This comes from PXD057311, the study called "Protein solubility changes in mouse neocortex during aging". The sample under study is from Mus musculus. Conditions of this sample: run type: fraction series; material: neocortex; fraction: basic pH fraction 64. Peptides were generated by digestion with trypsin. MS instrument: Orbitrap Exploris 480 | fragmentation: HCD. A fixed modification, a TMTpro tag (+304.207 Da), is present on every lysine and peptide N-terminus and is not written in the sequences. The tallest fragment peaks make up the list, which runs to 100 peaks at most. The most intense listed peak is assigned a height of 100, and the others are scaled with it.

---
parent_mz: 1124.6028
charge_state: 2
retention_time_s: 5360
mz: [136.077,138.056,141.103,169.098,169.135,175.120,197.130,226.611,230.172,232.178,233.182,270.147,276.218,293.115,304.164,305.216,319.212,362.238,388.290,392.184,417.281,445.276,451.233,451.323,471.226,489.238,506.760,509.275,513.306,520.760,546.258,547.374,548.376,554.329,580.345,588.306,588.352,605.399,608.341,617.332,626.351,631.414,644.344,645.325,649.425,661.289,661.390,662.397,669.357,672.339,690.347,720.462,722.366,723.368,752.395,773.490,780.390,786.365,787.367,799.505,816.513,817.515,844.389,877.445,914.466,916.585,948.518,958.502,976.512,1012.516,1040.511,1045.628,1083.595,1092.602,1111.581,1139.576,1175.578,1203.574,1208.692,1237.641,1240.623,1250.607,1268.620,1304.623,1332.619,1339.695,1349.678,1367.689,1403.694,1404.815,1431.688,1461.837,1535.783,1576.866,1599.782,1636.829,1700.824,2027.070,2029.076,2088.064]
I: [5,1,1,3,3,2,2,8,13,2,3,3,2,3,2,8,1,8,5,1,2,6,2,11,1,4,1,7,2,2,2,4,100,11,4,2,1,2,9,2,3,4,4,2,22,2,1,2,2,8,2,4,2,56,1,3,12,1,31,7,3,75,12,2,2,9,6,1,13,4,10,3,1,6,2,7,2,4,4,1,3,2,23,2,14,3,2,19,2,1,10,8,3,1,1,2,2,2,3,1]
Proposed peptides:
  GM(+15.99)YDGPVYEVPATPK (99%)
Mods: oxidation on M2
Formula: C90[13C]14H160N18[15N]4O30S
Calculated monoisotopic mass: 2247.1743 Da
Precursor mass error: +7.5 ppm
Bonds covered: 13 of 14
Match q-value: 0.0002
Taxon: Mus musculus
Measured neutral mass: 2247.191 Da
Residues whose order the peaks leave open: P6-V7
Peak assignments:
136.08,immonium Y
141.10,int(PA-CO)
169.10,int(PA)
169.14,int(PV-CO)
197.13,int(PV)
270.15,int(PAT)
293.12,int(YE)
305.22,intact tag
362.24,b1+
392.18,int(VYE)
445.28,b2-CH4SO+
451.32,y1+
489.24,int(PVYE)
509.28,b2+
548.38,y2+
588.31,int(PVYEV)
608.34,b3-CH4SO+
631.41,y3-H2O+
644.34,a3+
649.43,y3+
672.34,b3+
720.46,y4+
723.37,b4-CH4SO+
780.39,b5-CH4SO+
787.37,b4+
799.51,y5-H2O+
817.52,y5+
844.39,b5+
877.45,b6-CH4SO+
916.59,y6+
976.51,b7-CH4SO+
1012.52,a7+
1040.51,b7+
1045.63,y7+
1092.60,precursor-CH4SO++
1139.58,b8-CH4SO+
1175.58,a8+
1203.57,b8+
1208.69,y8+
1268.62,b9-CH4SO+
1304.62,a9+
1332.62,b9+
1367.69,b10-CH4SO+
1403.69,a10+
1404.82,y10+
1431.69,b10+
1461.84,y11+
1535.78,b12-CH4SO+
1576.87,y12+
1599.78,b12+
1636.83,b13-CH4SO+
1700.82,b13+